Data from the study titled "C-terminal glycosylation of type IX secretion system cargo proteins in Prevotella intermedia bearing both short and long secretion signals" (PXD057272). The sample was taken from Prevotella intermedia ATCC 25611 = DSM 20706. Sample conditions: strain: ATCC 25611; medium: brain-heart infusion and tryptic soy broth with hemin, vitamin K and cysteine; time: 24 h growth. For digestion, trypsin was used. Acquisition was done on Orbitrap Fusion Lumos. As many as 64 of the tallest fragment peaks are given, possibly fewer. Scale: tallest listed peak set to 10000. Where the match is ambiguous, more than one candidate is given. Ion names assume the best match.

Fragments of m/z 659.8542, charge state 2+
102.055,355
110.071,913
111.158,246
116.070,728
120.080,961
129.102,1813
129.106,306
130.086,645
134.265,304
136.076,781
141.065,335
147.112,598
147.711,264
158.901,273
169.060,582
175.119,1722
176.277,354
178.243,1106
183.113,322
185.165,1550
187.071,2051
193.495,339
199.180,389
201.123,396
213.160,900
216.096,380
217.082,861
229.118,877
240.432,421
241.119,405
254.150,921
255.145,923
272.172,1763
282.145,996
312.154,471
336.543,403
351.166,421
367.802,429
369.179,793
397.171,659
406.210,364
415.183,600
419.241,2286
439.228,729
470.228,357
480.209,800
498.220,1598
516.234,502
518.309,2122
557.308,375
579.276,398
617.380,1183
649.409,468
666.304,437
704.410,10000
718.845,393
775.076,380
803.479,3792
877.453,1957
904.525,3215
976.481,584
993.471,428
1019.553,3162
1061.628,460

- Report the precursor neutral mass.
  In daltons, 1317.694, from (m/z − 1.00728) × 2.

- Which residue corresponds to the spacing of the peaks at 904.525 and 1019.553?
  The gap is 115.028, which matches aspartate (D), residue mass 115.027.

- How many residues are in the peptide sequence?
  A total of 12 residues.

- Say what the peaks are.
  [(175.119, "y1"), (272.172, "y2"), (419.241, "y3"), (518.309, "y4"), (617.380, "y5"), (704.410, "y6"), (803.479, "y7"), (904.525, "y8"), (1019.553, "y9"), (187.071, "b2"), (415.183, "b4"), (516.234, "b5"), (255.145, "y2-NH3"), (169.060, "b2-H2O"), (282.145, "b3-H2O"), (397.171, "b4-H2O"), (498.220, "b5-H2O"), (102.055, "a1"), (183.113, "internal TV-H2O"), (201.123, "internal TV"), (217.082, "internal DT"), (229.118, "internal LD"), (120.080, "imm F")]

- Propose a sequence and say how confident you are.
  EGLDTVSVVFPR
Confidence in the match: 99%
Close rivals: none found